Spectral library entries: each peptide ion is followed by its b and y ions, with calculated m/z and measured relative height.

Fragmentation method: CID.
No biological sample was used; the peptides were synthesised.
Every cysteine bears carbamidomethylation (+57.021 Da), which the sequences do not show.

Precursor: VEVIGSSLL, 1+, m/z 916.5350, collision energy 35
328.187	5	b3
441.271	8	b4
476.271	11	y5
498.292	7	b5
585.324	11	b6
589.356	33	y6
672.356	37	b7
688.424	16	y7
785.440	100	b8
817.467	2	y8

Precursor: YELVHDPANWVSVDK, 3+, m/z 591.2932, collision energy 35
262.140	5	y2
293.113	15	b2
361.208	4	y3
367.198	3	y6²⁺
379.179	5	b6²⁺
406.197	4	b3
424.219	6	y7²⁺
427.706	1	b7²⁺
448.240	23	y4
463.224	11	b8²⁺
505.266	2	b4
508.264	16	y9²⁺
520.246	7	b9²⁺
547.309	30	y5
565.777	4	y10²⁺
613.285	14	b10²⁺
634.307	12	y11²⁺
642.325	3	b5
662.820	10	b11²⁺
683.841	14	y12²⁺
706.336	5	b12²⁺
733.388	19	y6
740.383	100	y13²⁺
755.870	3	b13²⁺
757.352	15	b6
804.904	13	y14²⁺
813.383	3	b14²⁺
847.431	22	y7
918.468	1	y8
925.441	11	b8
1015.521	6	y9
1039.484	5	b9

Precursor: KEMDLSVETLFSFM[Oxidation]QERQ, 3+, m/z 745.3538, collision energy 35
303.178	8	y2
354.161	2	y5²⁺
427.695	2	y6²⁺
432.220	5	y3
471.211	13	y7²⁺
504.212	2	b4
517.247	5	b9²⁺
544.745	7	y8²⁺
560.279	9	y4
573.789	2	b10²⁺
601.287	3	y9²⁺
617.296	4	b5
647.323	6	b11²⁺
651.811	3	y10²⁺
690.839	10	b12²⁺
704.328	2	b6
707.314	10	y5
716.332	9	y11²⁺
764.374	3	b13²⁺
803.397	4	b7
837.891	7	b14²⁺
854.383	7	y6
865.925	2	y14²⁺
901.921	9	b15²⁺
923.438	6	y15²⁺
932.439	3	b8
941.415	13	y7
966.442	27	b16²⁺
988.958	6	y16²⁺
1033.487	4	b9
1044.492	100	b17²⁺
1053.479	3	y17²⁺
1088.483	10	y8
1146.571	7	b10
1293.640	2	b11